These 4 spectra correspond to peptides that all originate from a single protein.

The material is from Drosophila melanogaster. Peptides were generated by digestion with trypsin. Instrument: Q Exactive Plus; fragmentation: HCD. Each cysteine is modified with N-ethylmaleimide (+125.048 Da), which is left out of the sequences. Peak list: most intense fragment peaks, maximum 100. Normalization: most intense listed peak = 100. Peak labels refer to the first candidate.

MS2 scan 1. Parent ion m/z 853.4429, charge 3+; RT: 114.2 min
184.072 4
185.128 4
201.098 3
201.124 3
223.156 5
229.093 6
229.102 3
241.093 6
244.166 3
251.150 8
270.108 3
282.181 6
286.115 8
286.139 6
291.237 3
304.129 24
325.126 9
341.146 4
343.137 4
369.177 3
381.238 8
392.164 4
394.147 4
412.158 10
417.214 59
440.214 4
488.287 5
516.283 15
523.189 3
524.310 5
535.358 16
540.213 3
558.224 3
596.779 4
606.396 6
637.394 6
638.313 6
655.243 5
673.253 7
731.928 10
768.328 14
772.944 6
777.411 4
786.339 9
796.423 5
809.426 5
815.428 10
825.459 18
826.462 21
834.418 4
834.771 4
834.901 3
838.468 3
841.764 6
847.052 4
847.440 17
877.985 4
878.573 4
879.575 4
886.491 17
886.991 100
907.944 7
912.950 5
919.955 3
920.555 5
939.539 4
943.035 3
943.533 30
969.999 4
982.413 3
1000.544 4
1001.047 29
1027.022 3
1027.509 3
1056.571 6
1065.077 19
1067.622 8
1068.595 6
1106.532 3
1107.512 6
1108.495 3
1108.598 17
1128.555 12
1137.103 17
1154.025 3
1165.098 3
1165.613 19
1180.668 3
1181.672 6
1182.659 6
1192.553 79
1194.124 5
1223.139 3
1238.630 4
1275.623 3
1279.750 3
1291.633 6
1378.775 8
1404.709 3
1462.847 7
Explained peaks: y2 +K(+8)K(+8) (291.237) | y4 +PF (535.358) | y5 +A (606.396) | y8 +SNL (920.555) | y9 +F (1067.622) | y10 +D (1182.659) | y12 +PV (1378.775) | y13²⁺ +R(+10) (772.944) | y14²⁺ +M (838.468) | y15²⁺ +P (886.991) | y16²⁺ +L (943.533) | y17²⁺ +D (1001.047) | y18²⁺ +Q (1065.077) | y19²⁺ +S (1108.598) | y20²⁺ +G (1137.103) | y21²⁺ +G (1165.613) | y22²⁺ +G (1194.124) | y22³⁺ (796.423) | y23³⁺ +G (815.428) | b4 (229.093) | b5 +G (286.115) | b6 +G (343.137) | b8 +SQ (558.224) | b9 +D (673.253) | b10 +L (786.339) | y15-H2O²⁺ (877.985) | y18-NH3²⁺ (1056.571) | b6-H2O (325.126) | b7-H2O (412.158) | b8-H2O (540.213) | b9-H2O (655.243) | b10-H2O (768.328) | a4 (201.098) | parent-H2O³⁺ (847.440) | LA internal (185.128) | PM internal (229.102) | LAP internal (282.181) | PFK(+8) internal (381.238)
Ranked matches:
1. GGGGGGSQDLPMR(+10)PVDFSNLAPFK(+8)K(+8) (firm, 99%)

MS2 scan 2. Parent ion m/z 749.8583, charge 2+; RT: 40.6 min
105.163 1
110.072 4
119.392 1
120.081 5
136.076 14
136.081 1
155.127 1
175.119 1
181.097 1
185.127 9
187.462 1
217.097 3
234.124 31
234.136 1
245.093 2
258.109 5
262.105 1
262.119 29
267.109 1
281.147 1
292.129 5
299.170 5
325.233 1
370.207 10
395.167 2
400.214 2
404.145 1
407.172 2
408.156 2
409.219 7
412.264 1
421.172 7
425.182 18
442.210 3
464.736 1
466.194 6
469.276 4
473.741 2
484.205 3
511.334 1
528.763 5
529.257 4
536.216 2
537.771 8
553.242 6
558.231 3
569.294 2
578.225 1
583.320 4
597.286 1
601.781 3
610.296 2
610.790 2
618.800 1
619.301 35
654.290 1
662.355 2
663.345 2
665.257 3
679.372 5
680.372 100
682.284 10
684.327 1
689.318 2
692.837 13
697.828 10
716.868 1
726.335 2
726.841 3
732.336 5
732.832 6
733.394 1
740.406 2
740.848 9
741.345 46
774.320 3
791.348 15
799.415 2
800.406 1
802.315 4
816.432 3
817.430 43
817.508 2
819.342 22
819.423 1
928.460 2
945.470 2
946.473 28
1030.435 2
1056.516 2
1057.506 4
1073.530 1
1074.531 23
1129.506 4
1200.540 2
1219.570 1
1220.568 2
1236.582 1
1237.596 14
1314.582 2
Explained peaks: y1 +R(+10) (185.127) | y2 +N (299.170) | y3 +A (370.207) | y4 +V (469.276) | y5 +N (583.320) | y6 +P (680.372) | y7 +H (817.430) | y7²⁺ (409.219) | y8 +E (946.473) | y8²⁺ (473.741) | y9 +Q (1074.531) | y9²⁺ (537.771) | y10 +Y (1237.596) | y10²⁺ (619.301) | y11²⁺ +F (692.837) | b2 +NF (262.119) | b3 +Y (425.182) | b4 +Q (553.242) | b5 +E (682.284) | b6 +H (819.342) | b8 +PN (1030.435) | b9 +V (1129.506) | b10 +A (1200.540) | b11 +N (1314.582) | y6-NH3 (663.345) | y7-NH3 (800.406) | y8-H2O (928.460) | y8-H2O²⁺ (464.736) | y9-H2O (1056.516) | y9-NH3 (1057.506) | y9-H2O²⁺ (528.763) | y9-NH3²⁺ (529.257) | y10-NH3 (1220.568) | y10-H2O²⁺ (610.296) | y10-NH3²⁺ (610.790) | y11-NH3²⁺ (684.327) | b2-NH3 (245.093) | b3-H2O (407.172) | b3-NH3 (408.156) | b4-NH3 (536.216) | b5-NH3 (665.257) | b6-NH3 (802.315) | a2 (234.124) | a5 (654.290) | a6 (791.348) | parent-H2O²⁺ (740.848) | parent-NH3²⁺ (741.345) | QE internal (258.109) | EH internal (267.109) | YQ internal (292.129) | QEH internal (395.167) | YQE internal (421.172) | YQEH internal (558.231) | H immonium (110.072) | F immonium (120.081) | Y immonium (136.076)
Ranked matches:
1. NFYQEHPNVANR(+10) (firm, 99%)

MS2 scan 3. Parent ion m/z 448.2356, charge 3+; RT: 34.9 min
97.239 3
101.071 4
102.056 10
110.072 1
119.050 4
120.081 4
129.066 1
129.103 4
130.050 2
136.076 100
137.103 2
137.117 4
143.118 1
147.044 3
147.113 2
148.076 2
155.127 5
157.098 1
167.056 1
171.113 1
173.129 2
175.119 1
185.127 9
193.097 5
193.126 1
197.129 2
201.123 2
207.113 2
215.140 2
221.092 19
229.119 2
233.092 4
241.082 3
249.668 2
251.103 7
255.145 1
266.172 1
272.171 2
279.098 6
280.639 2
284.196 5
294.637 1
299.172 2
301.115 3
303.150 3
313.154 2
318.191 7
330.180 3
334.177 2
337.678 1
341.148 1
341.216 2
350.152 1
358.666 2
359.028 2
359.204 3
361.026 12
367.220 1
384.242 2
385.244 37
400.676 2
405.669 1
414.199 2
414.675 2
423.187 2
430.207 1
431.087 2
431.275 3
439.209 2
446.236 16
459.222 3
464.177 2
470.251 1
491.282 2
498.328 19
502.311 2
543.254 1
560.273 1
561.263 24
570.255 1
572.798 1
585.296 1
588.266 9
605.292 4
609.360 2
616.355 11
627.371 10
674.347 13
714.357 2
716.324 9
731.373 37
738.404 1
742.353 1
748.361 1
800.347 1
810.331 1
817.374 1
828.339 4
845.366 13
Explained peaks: y1 +R(+10) (185.127) | y2 +V (284.196) | y3 +T (385.244) | y3²⁺ (193.126) | y4 +I (498.328) | y4²⁺ (249.668) | y5 +E (627.371) | b2 +YR(+10) (330.180) | b3 +E (459.222) | b4 +E (588.266) | b4²⁺ (294.637) | b5 +Q (716.324) | b5²⁺ (358.666) | b6 +E (845.366) | b6²⁺ (423.187) | y5-H2O (609.360) | y6-NH3 (738.404) | b2-NH3 (313.154) | b4-H2O (570.255) | b5-NH3²⁺ (350.152) | b6-NH3 (828.339) | b6-NH3²⁺ (414.675) | a4 (560.273) | a6 (817.374) | TV-CO internal (173.129) | IT-H2O internal (197.129) | TV internal (201.123) | IT internal (215.140) | Q immonium (101.071) | E immonium (102.056) | Y immonium (136.076)
Ranked matches:
1. YR(+10)EEQEITVR(+10) (firm, 99%)

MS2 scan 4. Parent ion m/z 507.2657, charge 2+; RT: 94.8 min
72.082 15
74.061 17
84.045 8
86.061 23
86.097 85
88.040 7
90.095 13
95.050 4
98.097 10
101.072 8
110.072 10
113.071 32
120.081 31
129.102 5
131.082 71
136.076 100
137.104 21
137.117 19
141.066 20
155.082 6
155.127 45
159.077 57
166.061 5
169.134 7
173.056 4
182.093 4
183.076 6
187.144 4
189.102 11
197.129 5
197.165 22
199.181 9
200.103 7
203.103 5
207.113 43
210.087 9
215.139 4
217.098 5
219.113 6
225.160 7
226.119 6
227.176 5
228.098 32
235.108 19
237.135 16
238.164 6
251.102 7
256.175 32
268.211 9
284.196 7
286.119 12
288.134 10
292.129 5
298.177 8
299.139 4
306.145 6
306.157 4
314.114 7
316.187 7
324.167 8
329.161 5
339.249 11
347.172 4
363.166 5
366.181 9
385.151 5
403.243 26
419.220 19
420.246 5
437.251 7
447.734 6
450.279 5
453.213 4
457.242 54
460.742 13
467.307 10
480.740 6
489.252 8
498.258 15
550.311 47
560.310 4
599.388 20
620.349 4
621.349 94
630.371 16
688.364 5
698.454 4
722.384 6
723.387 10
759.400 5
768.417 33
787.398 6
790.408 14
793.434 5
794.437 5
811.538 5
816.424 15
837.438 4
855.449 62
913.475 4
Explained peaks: y1 +K(+8) (155.127) | y2 +T (256.175) | y3 +F (403.243) | y4 +F (550.311) | y5 +A (621.349) | y6 +F (768.417) | y7 +S (855.449) | b2 +GT (159.077) | y1-H2O (137.117) | y2-H2O (238.164) | y7-H2O (837.438) | y7-H2O²⁺ (419.220) | b2-H2O (141.066) | b3-H2O (228.098) | a2 (131.082) | parent-H2O²⁺ (498.258) | SFA-H2O internal (288.134) | SFA internal (306.145) | FAF internal (366.181) | SFAF internal (453.213) | T immonium (74.061) | F immonium (120.081)
Ranked matches:
1. GTSFAFFTK(+8) (firm, 99%)

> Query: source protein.
ATP-dependent RNA helicase p62 (Rm62, P19109).

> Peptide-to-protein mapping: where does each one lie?
GGGGGGSQDLPMRPVDFSNLAPFKK (220-244), NFYQEHPNVANR (245-256), YREEQEITVR (264-273), GTSFAFFTK (628-636).

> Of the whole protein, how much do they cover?
That is 56 of 719 residues, so 8%.